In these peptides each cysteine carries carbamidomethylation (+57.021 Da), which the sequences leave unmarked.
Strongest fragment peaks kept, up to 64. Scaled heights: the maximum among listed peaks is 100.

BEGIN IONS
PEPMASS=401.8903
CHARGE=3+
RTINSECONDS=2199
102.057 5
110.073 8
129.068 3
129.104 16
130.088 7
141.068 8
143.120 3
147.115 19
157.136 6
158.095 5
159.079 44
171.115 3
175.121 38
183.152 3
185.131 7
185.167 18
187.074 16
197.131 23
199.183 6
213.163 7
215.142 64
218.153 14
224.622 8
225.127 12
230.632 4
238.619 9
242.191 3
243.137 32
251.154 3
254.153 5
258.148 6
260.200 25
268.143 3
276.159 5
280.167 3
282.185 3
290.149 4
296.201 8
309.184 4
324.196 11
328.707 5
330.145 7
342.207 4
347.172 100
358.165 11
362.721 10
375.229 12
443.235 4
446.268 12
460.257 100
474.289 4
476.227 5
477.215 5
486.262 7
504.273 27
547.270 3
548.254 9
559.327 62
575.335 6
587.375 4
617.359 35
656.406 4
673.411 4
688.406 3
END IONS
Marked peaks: 147.115 -> y(1) | 129.104 -> y(1)-H2O | 375.229 -> y(3) | 446.268 -> y(4) | 548.254 -> b(5) | 110.073 -> immonium H | 130.088 -> y(1)-NH3 | 258.148 -> y(2)-H2O | 328.707 -> y(6)++ | 102.057 -> immonium E | 477.215 -> b(4) | 276.159 -> y(2) | 656.406 -> y(6)
Sequences that fit:
#1 (pyro)-QDLHAPLAVEK | 90%
Mods: cyclisation to pyroglutamate on the N-terminus
Elemental formula: C54H86N14O17
Residues whose order the peaks leave open: Q1-H4, P6-L7

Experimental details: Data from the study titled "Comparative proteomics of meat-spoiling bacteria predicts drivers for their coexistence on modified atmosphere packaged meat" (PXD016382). The sample: material: bacterial cells; medium: meat simulation medium; time: exponential growth phase. The digestion used trypsin. Instrument = Q Exactive HF-X; fragmentation = HCD.